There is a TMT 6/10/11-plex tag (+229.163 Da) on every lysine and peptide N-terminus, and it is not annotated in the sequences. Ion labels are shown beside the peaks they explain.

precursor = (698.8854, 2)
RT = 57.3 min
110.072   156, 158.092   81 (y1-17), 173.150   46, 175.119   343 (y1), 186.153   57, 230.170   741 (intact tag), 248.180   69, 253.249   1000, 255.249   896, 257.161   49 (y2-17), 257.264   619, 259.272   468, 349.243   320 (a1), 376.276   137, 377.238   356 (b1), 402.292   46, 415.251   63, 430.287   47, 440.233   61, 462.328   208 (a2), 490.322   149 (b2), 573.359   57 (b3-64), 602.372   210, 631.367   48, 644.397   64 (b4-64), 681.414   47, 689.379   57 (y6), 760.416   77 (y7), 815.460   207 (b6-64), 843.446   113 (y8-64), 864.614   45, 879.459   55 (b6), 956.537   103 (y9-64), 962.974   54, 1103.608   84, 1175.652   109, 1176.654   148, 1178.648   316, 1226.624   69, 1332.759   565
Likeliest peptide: FIM[Oxidation]ANGMLVR - 99%
Calculated monoisotopic mass: 1395.7570 Da; Mass error: -0.5 ppm; Cleavages seen: 6 of 9; Measured neutral mass: 1395.756 Da

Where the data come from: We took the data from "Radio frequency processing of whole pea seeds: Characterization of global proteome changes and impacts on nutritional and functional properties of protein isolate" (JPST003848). Sample from Lathyrus oleraceus subsp. oleraceus. Sample details: material: seed protein isolate. The protease here was trypsin. Mass spectrometer used: Q Exactive.